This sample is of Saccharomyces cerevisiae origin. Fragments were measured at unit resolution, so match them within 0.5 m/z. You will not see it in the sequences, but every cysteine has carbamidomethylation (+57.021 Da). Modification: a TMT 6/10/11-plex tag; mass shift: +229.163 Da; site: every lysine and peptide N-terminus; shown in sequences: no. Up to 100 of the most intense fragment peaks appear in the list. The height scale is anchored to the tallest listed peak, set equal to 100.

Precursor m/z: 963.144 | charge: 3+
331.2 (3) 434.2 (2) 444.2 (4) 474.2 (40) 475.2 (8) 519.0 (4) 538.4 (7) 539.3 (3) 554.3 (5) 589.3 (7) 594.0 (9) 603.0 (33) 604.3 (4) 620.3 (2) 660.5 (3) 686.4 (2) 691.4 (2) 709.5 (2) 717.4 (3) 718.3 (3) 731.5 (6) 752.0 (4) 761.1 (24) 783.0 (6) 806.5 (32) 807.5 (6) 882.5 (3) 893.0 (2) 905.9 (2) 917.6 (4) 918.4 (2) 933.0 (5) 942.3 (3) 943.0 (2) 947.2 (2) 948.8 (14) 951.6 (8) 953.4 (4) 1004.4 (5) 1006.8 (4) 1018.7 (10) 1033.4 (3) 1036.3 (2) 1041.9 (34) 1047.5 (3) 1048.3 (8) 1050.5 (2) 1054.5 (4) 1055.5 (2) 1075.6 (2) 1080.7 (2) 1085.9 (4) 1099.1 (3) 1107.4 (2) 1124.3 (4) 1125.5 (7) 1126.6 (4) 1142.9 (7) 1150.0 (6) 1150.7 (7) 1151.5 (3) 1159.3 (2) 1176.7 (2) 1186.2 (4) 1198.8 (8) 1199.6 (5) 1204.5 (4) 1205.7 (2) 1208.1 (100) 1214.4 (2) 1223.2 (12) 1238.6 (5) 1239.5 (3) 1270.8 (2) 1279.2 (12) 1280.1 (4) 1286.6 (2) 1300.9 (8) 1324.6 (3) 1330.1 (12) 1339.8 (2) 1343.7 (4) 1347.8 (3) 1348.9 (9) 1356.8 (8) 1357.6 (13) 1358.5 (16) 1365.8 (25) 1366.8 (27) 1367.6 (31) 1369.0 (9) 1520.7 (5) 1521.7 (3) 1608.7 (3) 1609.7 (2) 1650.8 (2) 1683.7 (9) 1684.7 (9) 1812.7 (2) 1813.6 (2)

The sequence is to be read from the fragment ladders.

The neutral mass of the precursor (m/z 963.144, 3+) is 2886.410 Da.

y ladder from the C-terminus, baseline water + proton = 19.018:
y ion 474.2: +455.2 = an unresolved gap
y ion 589.3: +115.1 = D
y ion 718.3: +129.0 = E
y ion 1075.6: +357.3 = K(+229.16)
y ion 1204.5: +128.9 = E
y ion 1520.7: +316.2 = possibly C(+57.02) + R
What remains between the final y ion and the whole peptide (MH+)? 1366.7 = an unresolved gap

Here is the b series, read from the N-terminus and starting from a proton (1.007):
b1 331.2: +330.2 = T with the terminal +229.16
b2 444.2: +113.0 = L/I
b4 691.4: +247.2 = possibly C(+57.02) + S
b5 806.5: +115.1 = D
b6 953.4: +146.9 = F
b7 1054.5: +101.1 = T
b8 1125.5: +71.0 = A
b9 1238.6: +113.1 = L/I
b10 1367.6: +129.0 = E
b ion 1683.7: +316.1 = possibly C(+57.02) + R
b ion 1812.7: +129.0 = E

What the steps support is TL[247.2]DFTALE[316.1]EKED[455.2]; they leave the rest open. Read L as L or I.

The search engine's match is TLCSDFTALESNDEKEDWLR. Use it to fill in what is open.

- C[+57.0215]S: calculated 247.063, observed 247.2
- SND: calculated 316.102, observed 316.1
- WLR: calculated 455.264, observed 455.2
The peptide's calculated mass is 2886.411 Da.

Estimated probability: 0.99
Peak labels:
y3	474.2
y4	589.3
y5	718.3
y6	1075.6
y6++	538.4
y7	1204.5
y7++	603.0
y8++	660.5
y9++	717.4
y10	1520.7
y10++	761.1
y13++	917.6
y15++	1041.9
y16++	1099.1
y19++	1279.2
b1	331.2
b2	444.2
b4	691.4
b5	806.5
b6	953.4
b7	1054.5
b8	1125.5
b9	1238.6
b10	1367.6
b13	1683.7
b14	1812.7
b16++	1150.0
b19++	1357.6
b17-H2O++	1198.8
b19-NH3++	1348.9
y3 M+1	475.2
b5 M+1	807.5
b7 M+1	1055.5
b8 M+1	1126.6
y7 M+1	1205.7
b9 M+1	1239.5
y10 M+1	1521.7
b13 M+1	1684.7
b14 M+1	1813.6